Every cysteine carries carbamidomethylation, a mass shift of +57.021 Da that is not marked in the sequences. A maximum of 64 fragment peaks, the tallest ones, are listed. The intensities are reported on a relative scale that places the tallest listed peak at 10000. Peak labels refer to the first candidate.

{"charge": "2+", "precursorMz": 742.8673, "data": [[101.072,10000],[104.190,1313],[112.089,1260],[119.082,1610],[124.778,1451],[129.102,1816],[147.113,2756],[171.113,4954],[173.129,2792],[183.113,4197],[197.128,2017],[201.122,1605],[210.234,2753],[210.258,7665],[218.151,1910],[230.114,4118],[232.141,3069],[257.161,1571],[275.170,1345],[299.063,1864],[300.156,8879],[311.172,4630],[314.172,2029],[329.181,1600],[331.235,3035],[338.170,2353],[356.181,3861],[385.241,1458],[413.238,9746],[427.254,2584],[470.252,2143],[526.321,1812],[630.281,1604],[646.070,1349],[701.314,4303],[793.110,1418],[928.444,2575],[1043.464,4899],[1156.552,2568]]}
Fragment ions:
ion	m/z
y2 +GR	232.141
y4 +HT	470.252
y5 +C	630.281
y6 +A	701.314
y8 +NI	928.444
y9 +D	1043.464
y10 +I	1156.552
b2 +VT	201.122
b3 +Q	329.181
b2-H2O	183.113
b3-H2O	311.172
a2	173.129
imm Q	101.072
imm R-NH3	112.089
Proposed peptide: VTQIDNIACHTGR
Est. probability: 99%
PTMs: only the fixed ones
Molecular formula: C60H101N21O21S
Explained intensity: 38%
Backbone bonds with an ion: 8 of 12
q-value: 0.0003
Protein: Phosphoribosyl-AMP cyclohydrolase (hisI, Q0K694)
Position in protein: 88-100
Order not shown by the fragments: V1-T2, N6-I7, H10-T11, G12-R13

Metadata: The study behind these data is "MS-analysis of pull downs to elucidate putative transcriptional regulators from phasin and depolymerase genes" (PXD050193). Organism of origin: Cupriavidus necator H16. The enzyme used for digestion was trypsin. The spectra were recorded on Q Exactive HF. Fragment m/z values are singly charged equivalents where a charge could be assigned, and as recorded otherwise.